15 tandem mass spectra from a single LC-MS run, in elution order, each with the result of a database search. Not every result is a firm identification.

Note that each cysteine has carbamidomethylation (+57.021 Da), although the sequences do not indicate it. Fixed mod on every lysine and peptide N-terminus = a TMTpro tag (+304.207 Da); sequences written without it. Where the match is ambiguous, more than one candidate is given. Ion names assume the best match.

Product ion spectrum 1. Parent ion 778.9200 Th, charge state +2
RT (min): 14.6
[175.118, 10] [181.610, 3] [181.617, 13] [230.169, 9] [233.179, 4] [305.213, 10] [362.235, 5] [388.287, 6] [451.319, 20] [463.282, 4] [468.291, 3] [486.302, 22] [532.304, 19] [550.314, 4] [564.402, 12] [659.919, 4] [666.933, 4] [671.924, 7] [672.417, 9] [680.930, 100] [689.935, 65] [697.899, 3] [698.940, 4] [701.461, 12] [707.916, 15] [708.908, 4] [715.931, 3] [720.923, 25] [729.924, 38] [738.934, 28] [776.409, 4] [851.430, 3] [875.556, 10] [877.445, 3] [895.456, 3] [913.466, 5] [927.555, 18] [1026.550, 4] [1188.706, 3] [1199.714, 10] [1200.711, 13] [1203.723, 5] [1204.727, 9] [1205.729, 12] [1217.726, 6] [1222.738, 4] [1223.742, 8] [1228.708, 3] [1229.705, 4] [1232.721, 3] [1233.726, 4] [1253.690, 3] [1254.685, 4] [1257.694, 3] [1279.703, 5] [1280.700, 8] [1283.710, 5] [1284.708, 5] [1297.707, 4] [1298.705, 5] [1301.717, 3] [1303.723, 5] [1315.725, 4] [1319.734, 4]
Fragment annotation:
305.213,tag ion
362.235,b1
451.319,y1
463.282,b2
532.304,b3-H3PO4
564.402,y2
701.461,y3
729.924,parent-H3PO4^2
895.456,b6-H3PO4
927.555,y5
Sequences that fit:
1. GTS(ph)PEHLK (confidence 99%)

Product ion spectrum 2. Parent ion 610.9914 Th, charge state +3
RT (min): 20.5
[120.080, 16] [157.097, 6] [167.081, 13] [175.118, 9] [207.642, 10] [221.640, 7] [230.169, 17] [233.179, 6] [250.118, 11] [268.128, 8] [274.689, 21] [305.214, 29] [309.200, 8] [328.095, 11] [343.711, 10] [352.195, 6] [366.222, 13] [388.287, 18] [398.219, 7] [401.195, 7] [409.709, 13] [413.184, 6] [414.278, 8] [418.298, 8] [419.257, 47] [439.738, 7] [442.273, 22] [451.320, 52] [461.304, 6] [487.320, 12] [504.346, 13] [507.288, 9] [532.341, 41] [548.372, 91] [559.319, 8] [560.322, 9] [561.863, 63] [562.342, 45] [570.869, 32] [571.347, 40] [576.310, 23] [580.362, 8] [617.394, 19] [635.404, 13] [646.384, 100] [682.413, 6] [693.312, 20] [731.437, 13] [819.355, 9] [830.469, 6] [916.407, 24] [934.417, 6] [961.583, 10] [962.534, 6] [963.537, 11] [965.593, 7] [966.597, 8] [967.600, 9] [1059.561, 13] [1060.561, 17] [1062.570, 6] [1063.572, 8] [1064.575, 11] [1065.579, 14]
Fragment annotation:
274.689,y2^2
305.214,tag ion
309.200,y3-H3PO4^2
366.222,y4-H3PO4^2
419.257,b1
451.320,y1
504.346,a2
532.341,b2
548.372,y2
617.394,y3-H3PO4
646.384,b3
731.437,y4-H3PO4
830.469,b5
Sequences that fit:
1. NINPSTANS(ph)PK (confidence 98%)

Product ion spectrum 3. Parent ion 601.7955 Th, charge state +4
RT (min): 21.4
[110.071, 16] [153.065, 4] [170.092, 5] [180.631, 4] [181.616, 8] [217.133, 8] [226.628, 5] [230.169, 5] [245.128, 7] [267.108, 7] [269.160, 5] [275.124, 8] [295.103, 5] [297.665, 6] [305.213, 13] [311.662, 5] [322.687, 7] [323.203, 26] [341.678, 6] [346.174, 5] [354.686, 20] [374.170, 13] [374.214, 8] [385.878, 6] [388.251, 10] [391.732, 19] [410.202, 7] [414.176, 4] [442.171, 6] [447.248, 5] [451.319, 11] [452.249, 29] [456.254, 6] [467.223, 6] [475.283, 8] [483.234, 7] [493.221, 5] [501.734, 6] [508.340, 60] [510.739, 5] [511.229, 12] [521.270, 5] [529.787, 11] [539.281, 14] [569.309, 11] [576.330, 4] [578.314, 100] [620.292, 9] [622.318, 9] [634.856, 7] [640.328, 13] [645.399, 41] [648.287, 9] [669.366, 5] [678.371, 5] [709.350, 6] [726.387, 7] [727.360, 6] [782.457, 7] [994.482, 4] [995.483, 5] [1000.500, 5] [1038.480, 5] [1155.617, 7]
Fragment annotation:
110.071,imm(H)
217.133,internal PF-CO
245.128,internal PF
267.108,internal EH
275.124,internal HH
305.213,tag ion
323.203,y3^2
374.170,internal PFE
385.878,y7^3
391.732,y4^2
414.176,internal FEH
447.248,y5-H2O^2
451.319,y1
452.249,b1
456.254,y5^2
467.223,y13^4
475.283,b2-CH4SO
508.340,y2
511.229,internal PFEH
521.270,b2-H2O
529.787,y6^2
539.281,b2
569.309,y7-H2O^2
576.330,b3-CH4SO
578.314,y7^2
622.318,b3-H2O
634.856,y8^2
640.328,b3
645.399,y3
648.287,internal PFEHH
669.366,y9-H3PO4^2
709.350,b4-H2O
726.387,y10-H3PO4^2
727.360,b4
782.457,y4
1038.480,b7-H3PO4
1155.617,y7
Sequences that fit:
1. M(ox)STSQNS(ph)IPFEHHGK (confidence 95%)

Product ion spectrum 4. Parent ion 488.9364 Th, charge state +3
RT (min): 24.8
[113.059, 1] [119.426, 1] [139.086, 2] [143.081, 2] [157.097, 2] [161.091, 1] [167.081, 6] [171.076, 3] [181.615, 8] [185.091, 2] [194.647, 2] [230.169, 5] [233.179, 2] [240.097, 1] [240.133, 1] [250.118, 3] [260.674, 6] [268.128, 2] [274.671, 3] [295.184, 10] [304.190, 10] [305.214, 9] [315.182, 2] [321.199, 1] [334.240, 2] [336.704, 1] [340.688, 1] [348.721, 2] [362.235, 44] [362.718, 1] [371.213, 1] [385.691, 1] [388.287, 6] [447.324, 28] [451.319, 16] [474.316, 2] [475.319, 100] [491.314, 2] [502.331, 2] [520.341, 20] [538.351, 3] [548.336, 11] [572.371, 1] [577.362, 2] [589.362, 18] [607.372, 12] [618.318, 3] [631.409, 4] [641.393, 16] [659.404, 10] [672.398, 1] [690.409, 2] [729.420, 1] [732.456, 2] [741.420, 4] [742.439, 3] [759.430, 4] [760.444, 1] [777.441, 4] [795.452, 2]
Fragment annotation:
157.097,internal PS-CO
167.081,internal PS-H2O
185.091,internal PS
260.674,y2-H3PO4^2
304.190,y3-H3PO4^2
305.214,tag ion
334.240,a1
362.235,b1
447.324,a2
451.319,y1
475.319,b2
520.341,y2-H3PO4
572.371,b3
607.372,y3-H3PO4
618.318,y2
631.409,a4
641.393,b4-H2O
659.404,b4
732.456,a5
742.439,b5-H2O
760.444,b5
795.452,y5-H3PO4
Sequences that fit:
1. GLPSTSS(ph)K (confidence 98%)

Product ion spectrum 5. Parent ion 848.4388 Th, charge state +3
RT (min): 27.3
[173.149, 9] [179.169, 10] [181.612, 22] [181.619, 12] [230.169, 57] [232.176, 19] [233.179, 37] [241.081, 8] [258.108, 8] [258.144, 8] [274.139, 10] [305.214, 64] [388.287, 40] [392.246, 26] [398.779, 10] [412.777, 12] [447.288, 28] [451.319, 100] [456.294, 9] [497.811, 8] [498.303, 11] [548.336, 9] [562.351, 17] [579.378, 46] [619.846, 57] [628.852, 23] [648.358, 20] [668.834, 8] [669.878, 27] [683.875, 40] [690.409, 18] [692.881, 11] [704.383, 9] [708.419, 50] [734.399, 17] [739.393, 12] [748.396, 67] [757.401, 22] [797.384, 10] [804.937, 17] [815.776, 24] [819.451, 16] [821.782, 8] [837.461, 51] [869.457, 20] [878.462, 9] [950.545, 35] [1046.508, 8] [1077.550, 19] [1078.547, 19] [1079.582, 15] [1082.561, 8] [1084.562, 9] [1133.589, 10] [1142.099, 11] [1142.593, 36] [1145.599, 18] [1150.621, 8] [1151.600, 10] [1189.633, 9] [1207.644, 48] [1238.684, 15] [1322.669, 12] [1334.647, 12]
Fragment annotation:
258.108,internal EQ
305.214,tag ion
392.246,b1
412.777,b2^2
447.288,b3-H3PO4^2
451.319,y1
497.811,b4-H3PO4^2
562.351,y2-NH3
579.378,y2
619.846,b6-H3PO4^2
648.358,b7-H3PO4^2
668.834,b6^2
683.875,b8-H3PO4^2
690.409,y3-H2O
708.419,y3
748.396,b9-H3PO4^2
797.384,b9^2
804.937,b10-H3PO4^2
815.776,parent-H3PO4^3
819.451,y4-H2O
837.461,y4
869.457,b11-H3PO4^2
950.545,y5
1079.582,y6
1133.589,y7-NH3
1150.621,y7
1189.633,y8-H2O
1207.644,y8
1238.684,b6-H3PO4
1322.669,y9
Sequences that fit:
1. SKS(ph)TEDGAELEEQK (confidence 80%)
2. SKST(ph)EDGAELEEQK (confidence 15%)
The site of the modification is ambiguous.

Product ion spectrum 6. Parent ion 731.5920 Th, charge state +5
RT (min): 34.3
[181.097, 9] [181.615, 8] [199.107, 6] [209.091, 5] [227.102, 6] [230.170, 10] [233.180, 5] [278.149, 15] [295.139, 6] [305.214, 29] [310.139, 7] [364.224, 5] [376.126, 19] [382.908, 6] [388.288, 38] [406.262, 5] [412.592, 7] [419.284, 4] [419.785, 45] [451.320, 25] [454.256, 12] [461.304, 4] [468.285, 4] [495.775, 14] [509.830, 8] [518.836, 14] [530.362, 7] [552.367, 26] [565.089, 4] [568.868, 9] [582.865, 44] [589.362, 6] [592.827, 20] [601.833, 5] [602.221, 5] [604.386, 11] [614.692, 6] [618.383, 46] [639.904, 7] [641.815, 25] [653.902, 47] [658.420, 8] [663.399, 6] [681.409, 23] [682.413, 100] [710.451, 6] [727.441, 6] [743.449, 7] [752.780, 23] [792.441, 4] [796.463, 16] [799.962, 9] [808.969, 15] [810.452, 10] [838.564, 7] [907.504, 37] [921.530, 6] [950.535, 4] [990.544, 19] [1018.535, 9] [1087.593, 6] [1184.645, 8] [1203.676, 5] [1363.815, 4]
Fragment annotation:
181.097,internal PT-H2O
199.107,internal PT
209.091,internal PE-H2O
227.102,internal PE
305.214,tag ion
376.126,internal PPT(ph)
406.262,b1
419.785,b2^2
451.320,y1
454.256,y5^2
495.775,y6-H3PO4^2
509.830,b4-H2O^2
518.836,b4^2
530.362,internal KP
552.367,y2
582.865,b5^2
592.827,y8-H3PO4^2
602.221,internal PPT(ph)PE
618.383,b6^2
641.815,y8^2
653.902,b7^2
658.420,internal PQK
663.399,y3-H2O
681.409,y3
682.413,b8^2
792.441,y4-H2O
808.969,b11-H3PO4^2
810.452,y4
838.564,b2
907.504,y5
990.544,y6-H3PO4
1087.593,y7-H3PO4
1184.645,y8-H3PO4
1363.815,b8
Sequences that fit:
1. TKPTQAAGPSS(ph)PQKPPT(ph)PEETK (confidence 85%)
2. TKPTQAAGPS(ph)SPQKPPT(ph)PEETK (confidence 15%)
The site of the modification is ambiguous.

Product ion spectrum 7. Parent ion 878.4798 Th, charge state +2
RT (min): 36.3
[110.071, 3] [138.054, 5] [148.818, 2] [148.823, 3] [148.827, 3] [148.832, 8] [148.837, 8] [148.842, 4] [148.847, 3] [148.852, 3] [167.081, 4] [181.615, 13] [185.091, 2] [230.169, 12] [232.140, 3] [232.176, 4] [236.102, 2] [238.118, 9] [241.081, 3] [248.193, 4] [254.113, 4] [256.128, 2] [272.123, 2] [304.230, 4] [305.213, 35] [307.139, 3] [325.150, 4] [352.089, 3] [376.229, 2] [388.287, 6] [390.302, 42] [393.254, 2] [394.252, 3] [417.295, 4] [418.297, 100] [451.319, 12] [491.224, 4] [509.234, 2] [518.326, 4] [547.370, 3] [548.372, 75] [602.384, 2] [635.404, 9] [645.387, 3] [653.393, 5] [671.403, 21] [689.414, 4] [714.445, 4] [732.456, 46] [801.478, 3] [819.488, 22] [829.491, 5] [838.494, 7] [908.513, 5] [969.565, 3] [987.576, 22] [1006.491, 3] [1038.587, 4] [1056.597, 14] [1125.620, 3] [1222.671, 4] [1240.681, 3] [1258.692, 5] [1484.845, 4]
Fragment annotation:
167.081,internal PS-H2O
185.091,internal PS
238.118,internal PAS-H2O
254.113,internal SPS-H2O
256.128,internal PAS
272.123,internal SPS
305.213,tag ion
352.089,internal PSS(ph)
390.302,a1
418.297,b1
451.319,y1
548.372,y2
602.384,b3
635.404,y3
671.403,b4-H3PO4
714.445,y4-H2O
732.456,y4
801.478,y5-H2O
819.488,y5
829.491,parent-H3PO4^2
969.565,y7-H2O
987.576,y7
1006.491,b7-H2O
1056.597,y8-H3PO4
1240.681,y10-H3PO4
Sequences that fit:
1. LPSS(ph)PASPSPK (confidence 99%)

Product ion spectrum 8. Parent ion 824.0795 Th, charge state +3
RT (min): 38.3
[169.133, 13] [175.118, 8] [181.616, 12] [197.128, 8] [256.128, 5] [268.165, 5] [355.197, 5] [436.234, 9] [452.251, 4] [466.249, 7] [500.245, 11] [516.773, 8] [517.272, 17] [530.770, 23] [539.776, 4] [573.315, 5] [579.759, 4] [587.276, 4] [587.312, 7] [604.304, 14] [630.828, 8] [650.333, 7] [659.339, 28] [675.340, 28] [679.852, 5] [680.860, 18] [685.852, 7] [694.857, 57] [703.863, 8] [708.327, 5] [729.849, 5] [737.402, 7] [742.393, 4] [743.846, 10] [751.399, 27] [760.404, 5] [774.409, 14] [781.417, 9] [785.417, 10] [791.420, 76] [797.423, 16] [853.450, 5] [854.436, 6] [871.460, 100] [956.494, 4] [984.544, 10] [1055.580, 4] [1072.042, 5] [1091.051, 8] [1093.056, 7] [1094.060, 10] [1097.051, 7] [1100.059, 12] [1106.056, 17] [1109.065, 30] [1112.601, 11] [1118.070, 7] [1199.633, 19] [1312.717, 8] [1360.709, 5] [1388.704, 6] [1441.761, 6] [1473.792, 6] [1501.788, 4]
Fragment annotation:
169.133,internal PV-CO
175.118,y1
197.128,internal PV
256.128,internal ASP
268.165,internal PVA
355.197,internal PVAS
436.234,y9^2
452.251,internal PVASP
466.249,b6-H3PO4^2
500.245,y5-NH3
517.272,y5
530.770,b7-H3PO4^2
579.759,b7^2
587.276,y6-NH3
587.312,b8-H3PO4^2
604.304,y6
630.828,b9-H3PO4^2
659.339,b10-H3PO4^2
675.340,y7
694.857,b11-H3PO4^2
708.327,b10^2
743.846,b11^2
751.399,b12-H3PO4^2
774.409,y8
791.420,parent-H3PO4^3
853.450,y9-H2O
854.436,y9-NH3
871.460,y9
956.494,y19^2
984.544,y10
1055.580,y11
1112.601,y12
1199.633,y13
1312.717,y14
1388.704,b11-H3PO4
1441.761,y15
1501.788,b12-H3PO4
Sequences that fit:
1. S(ph)SRGQEEISGALPVASPASSR (confidence 70%)
2. SS(ph)RGQEEISGALPVASPASSR (confidence 30%)
The site of the modification is ambiguous.

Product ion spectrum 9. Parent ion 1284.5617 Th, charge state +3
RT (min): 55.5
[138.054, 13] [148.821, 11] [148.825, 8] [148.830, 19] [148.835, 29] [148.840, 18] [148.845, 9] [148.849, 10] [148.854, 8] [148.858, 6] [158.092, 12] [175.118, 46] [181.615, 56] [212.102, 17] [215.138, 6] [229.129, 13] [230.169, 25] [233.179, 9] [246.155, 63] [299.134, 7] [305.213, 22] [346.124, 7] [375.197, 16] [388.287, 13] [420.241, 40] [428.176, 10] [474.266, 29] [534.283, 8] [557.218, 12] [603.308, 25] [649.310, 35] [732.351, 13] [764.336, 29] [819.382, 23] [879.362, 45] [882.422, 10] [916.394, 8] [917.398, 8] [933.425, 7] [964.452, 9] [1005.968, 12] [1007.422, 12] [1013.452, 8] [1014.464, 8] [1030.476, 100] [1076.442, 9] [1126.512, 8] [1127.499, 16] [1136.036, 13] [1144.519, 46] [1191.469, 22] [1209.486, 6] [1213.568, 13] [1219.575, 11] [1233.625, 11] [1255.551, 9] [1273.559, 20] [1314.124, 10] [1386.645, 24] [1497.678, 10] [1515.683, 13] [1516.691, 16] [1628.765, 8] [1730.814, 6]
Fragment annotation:
158.092,y1-NH3
175.118,y1
212.102,internal NP
229.129,y2-NH3
246.155,y2
299.134,internal PNS
305.213,tag ion
346.124,internal SEE
375.197,y3
420.241,b1
428.176,internal PNSE
474.266,y4
534.283,b2
557.218,internal PNSEE
603.308,y5
649.310,b3
732.351,y6
764.336,b4
819.382,y7
879.362,b5
916.394,y8-NH3
917.398,y8-NH3 M+1
933.425,y8
1007.422,b6
1013.452,y9-NH3
1014.464,y9-NH3 M+1
1030.476,y9
1076.442,b7-H2O
1126.512,y10-H2O
1127.499,y10-NH3
1144.519,y10
1191.469,b8-H2O
1209.486,b8
1255.551,y11-H2O
1273.559,y11
1386.645,y12
1497.678,y13-H2O
1515.683,y13
1516.691,y13 M+1
1628.765,y14
Sequences that fit:
1. DNDDDQSDKGT(ph)YT(ph)IELENPNSEEVEAR (confidence 20%)
2. DNDDDQSDKGT(ph)Y(ph)TIELENPNSEEVEAR (confidence 20%)
3. DNDDDQSDKGTY(ph)T(ph)IELENPNSEEVEAR (confidence 20%)
4. DNDDDQS(ph)DKGT(ph)YTIELENPNSEEVEAR (confidence 15%)
The site of the modification is ambiguous.

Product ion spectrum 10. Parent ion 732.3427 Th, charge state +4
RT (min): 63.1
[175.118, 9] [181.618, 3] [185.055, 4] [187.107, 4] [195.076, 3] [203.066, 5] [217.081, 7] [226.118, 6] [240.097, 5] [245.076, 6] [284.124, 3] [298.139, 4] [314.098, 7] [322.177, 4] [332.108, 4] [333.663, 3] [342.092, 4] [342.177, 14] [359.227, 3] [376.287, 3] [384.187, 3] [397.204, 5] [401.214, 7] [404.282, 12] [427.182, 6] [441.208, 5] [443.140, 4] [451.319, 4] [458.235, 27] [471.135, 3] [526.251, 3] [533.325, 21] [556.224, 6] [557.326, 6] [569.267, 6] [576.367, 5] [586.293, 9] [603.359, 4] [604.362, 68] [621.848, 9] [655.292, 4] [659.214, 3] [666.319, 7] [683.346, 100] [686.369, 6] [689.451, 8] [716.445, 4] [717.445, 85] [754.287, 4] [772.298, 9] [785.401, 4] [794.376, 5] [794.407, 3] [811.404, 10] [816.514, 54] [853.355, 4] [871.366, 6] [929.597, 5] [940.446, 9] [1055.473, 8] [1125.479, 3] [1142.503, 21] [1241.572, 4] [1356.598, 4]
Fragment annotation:
175.118,y1
185.055,internal SD-H2O
187.107,internal VS
203.066,internal SD
217.081,internal TD
226.118,internal QP
245.076,internal DE
284.124,internal GPE
314.098,internal SDE-H2O
332.108,internal SDE
333.663,y6-NH3^2
342.177,y6^2
376.287,a1
384.187,y3-NH3
397.204,y7-H2O^2
401.214,y3
404.282,b1
441.208,y4-NH3
458.235,y4
533.325,b2
569.267,y5-NH3
576.367,a3
586.293,y5
604.362,b3
666.319,y6-NH3
683.346,y6
689.451,a4
717.445,b4
794.376,y7-NH3
811.404,y7
816.514,b5
929.597,b6
940.446,y8
1055.473,y9
1125.479,y10-NH3
1142.503,y10
1241.572,y11
1356.598,y12
Sequences that fit:
1. VEAIVIS(ph)DEETDVSDEQPQGPER (confidence 99%)

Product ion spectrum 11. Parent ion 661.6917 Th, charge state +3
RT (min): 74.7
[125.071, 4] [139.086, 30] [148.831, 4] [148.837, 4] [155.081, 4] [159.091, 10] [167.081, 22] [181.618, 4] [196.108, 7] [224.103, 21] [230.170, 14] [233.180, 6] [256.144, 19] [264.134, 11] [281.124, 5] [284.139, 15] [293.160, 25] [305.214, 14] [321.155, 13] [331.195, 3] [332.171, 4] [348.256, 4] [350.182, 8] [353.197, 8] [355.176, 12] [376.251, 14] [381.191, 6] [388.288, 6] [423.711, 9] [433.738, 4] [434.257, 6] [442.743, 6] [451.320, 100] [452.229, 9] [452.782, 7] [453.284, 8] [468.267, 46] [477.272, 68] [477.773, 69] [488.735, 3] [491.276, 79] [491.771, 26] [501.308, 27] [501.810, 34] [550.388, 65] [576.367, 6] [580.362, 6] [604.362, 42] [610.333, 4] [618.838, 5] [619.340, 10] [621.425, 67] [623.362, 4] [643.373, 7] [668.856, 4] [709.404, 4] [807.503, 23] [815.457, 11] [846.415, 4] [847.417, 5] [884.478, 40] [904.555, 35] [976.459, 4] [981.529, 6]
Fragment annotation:
155.081,internal GP
159.091,imm(W)
256.144,internal PW-CO
284.139,internal PW
305.214,tag ion
348.256,a1
355.176,internal PWA
376.251,b1
381.191,internal PPW
451.320,y1
452.229,internal PPWA
452.782,y5^2
453.284,y5^2 M+1
491.276,b2
501.308,y6^2
550.388,y2
576.367,a3
604.362,b3
621.425,y3
643.373,b4-H2O
807.503,y4
815.457,b6
884.478,b7-H3PO4
904.555,y5
981.529,b8-H3PO4
Sequences that fit:
1. ADLGPGS(ph)PPWAVK (confidence 99%)

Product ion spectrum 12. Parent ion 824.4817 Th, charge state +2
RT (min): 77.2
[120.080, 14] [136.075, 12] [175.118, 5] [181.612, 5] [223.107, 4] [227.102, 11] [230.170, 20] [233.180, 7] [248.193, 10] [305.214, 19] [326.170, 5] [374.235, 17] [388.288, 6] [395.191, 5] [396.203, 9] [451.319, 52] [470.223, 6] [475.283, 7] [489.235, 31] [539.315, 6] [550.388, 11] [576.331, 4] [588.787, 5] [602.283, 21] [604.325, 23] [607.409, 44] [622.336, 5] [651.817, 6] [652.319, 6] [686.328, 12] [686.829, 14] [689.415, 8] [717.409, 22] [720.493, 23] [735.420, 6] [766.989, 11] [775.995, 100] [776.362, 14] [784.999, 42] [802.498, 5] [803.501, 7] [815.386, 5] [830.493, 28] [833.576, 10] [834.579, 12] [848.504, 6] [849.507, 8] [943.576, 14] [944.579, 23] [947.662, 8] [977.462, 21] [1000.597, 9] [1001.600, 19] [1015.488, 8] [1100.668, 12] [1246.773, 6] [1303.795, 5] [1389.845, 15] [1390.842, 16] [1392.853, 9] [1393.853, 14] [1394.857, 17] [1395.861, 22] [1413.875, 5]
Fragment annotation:
305.214,tag ion
451.319,y1
475.283,b2-H3PO4
550.388,y2
604.325,b3-H3PO4
607.409,y3
717.409,b4-H3PO4
720.493,y4
815.386,b4
830.493,b5-H3PO4
833.576,y5
943.576,b6-H3PO4
1000.597,b7-H3PO4
Sequences that fit:
1. S(ph)TELLLGVK (confidence 90%)
2. ST(ph)ELLLGVK (confidence 5%)
The site of the modification is ambiguous.

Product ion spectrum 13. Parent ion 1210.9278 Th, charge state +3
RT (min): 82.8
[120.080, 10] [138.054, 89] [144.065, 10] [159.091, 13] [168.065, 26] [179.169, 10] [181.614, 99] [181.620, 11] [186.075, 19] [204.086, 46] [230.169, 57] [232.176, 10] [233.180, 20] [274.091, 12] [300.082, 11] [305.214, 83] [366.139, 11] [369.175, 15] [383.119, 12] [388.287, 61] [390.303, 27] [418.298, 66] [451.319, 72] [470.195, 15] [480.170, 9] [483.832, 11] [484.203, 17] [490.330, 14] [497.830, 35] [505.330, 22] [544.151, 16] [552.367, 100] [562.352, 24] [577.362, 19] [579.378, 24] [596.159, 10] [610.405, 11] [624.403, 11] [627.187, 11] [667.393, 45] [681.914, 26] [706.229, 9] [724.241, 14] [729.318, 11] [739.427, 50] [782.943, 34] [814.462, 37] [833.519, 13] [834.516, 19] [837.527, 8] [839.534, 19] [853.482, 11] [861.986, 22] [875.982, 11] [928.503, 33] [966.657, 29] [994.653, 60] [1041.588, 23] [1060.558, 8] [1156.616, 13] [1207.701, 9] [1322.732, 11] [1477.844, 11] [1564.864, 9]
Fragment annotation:
120.080,imm(F)
159.091,imm(W)
305.214,tag ion
369.175,internal PGVD
390.303,a1
418.298,b1
451.319,y1
484.203,internal PGVDD
490.330,internal GK
497.830,b4^2
505.330,b2
552.367,y2
562.352,b3
577.362,internal SGK
596.159,internal PTS(ph)DD
624.403,b7^2
667.393,y3
681.914,b8^2
739.427,b9^2
782.943,b10^2
814.462,y4
875.982,b11^2
928.503,y5
966.657,a4
994.653,b4
1041.588,y6
1156.616,y7
1477.844,b9
Sequences that fit:
1. LSGKPGVDDSWPTS(ph)DDEDLNFDTK (confidence 65%)
2. LSGKPGVDDSWPT(ph)SDDEDLNFDTK (confidence 30%)
The site of the modification is ambiguous.

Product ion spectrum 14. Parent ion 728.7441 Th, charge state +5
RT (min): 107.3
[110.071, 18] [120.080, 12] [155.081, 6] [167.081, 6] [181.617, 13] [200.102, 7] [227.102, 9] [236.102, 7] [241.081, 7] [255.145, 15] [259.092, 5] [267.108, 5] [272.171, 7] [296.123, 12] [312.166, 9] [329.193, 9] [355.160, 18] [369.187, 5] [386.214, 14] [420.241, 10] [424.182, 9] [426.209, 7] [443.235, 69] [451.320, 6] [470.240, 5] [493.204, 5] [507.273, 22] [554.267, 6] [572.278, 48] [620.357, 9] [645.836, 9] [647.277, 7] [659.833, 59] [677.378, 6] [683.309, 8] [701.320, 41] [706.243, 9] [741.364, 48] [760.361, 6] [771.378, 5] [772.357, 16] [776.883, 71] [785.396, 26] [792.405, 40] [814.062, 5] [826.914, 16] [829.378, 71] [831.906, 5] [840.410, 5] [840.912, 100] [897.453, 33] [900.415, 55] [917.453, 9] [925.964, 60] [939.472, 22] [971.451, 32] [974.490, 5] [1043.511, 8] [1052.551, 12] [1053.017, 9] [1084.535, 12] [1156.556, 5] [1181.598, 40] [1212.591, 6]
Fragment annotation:
110.071,imm(H)
120.080,imm(F)
155.081,internal GP
200.102,internal AQ
227.102,internal PE
241.081,internal EE-H2O
255.145,y2-NH3
259.092,internal EE
267.108,internal EH
272.171,y2
312.166,y3-NH3
329.193,y3
355.160,internal PEQ
369.187,y4-NH3
386.214,y4
420.241,b1
426.209,y5-NH3
443.235,y5
507.273,b2
554.267,y6-H2O
572.278,y6
620.357,b3
659.833,b9^2
677.378,b4
683.309,y7-H2O
701.320,y7
706.243,internal PSS(ph)PEQ
741.364,b10^2
772.357,y8
776.883,b11^2
792.405,b5
829.378,y9
831.906,b12-H2O^2
840.912,b12^2
897.453,b13^2
900.415,y10
917.453,b14-NH3^2
925.964,b14^2
939.472,b6
971.451,y11
974.490,b15^2
1052.551,b7
1084.535,y12
1181.598,b8
1212.591,y13
Sequences that fit:
1. DSLGDFIEHYAQLGPSS(ph)PEQLAAGAEEGGGPR (confidence 85%)
2. DSLGDFIEHYAQLGPS(ph)SPEQLAAGAEEGGGPR (confidence 15%)
The site of the modification is ambiguous.

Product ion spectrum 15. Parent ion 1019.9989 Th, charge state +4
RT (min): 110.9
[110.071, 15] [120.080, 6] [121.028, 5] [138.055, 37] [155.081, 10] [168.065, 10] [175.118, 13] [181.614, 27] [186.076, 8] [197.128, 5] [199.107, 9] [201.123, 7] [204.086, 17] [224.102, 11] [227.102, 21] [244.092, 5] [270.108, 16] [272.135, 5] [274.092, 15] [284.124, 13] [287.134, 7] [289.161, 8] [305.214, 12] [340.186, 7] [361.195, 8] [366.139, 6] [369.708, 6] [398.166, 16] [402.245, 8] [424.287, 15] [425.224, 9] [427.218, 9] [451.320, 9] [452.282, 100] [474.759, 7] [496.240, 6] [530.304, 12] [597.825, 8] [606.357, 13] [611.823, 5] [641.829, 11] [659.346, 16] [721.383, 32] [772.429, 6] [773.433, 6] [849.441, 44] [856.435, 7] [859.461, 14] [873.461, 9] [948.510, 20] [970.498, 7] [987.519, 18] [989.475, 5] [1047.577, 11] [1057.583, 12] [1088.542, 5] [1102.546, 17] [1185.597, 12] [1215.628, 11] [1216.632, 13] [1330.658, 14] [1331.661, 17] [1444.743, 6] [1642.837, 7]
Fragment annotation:
120.080,imm(F)
155.081,internal PG
175.118,y1
199.107,internal PT
201.123,internal LS
227.102,internal PE
244.092,internal DQ
270.108,internal PGD
272.135,y2-NH3
284.124,internal GPE
289.161,y2
305.214,tag ion
340.186,internal PEL
398.166,internal PGDQ
402.245,y3
424.287,a1
427.218,internal PELS
452.282,b1
530.304,y4
606.357,b3
659.346,y5
721.383,b4
772.429,y6
849.441,b5
859.461,y7
948.510,b6
970.498,y8-NH3
987.519,y8
1047.577,b7
1102.546,y9
1215.628,y10
1216.632,y10 M+1
1330.658,y11
1331.661,y11 M+1
Sequences that fit:
1. FPGDQVVNGAGPELSTGPS(ph)PGSPTLDIDQSIEQLNR (confidence 35%)
2. FPGDQVVNGAGPELSTGPSPGS(ph)PTLDIDQSIEQLNR (confidence 35%)
3. FPGDQVVNGAGPELS(ph)TGPSPGSPTLDIDQSIEQLNR (confidence 10%)
4. FPGDQVVNGAGPELST(ph)GPSPGSPTLDIDQSIEQLNR (confidence 5%)
The site of the modification is ambiguous.

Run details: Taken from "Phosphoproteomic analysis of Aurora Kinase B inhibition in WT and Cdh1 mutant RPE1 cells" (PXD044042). Derived from Homo sapiens. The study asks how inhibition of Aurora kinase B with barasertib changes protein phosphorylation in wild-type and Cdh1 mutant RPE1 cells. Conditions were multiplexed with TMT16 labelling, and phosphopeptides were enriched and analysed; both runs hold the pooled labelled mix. Proteins were cut into peptides with trypsin. How were the spectra acquired? On Orbitrap Eclipse, using HCD.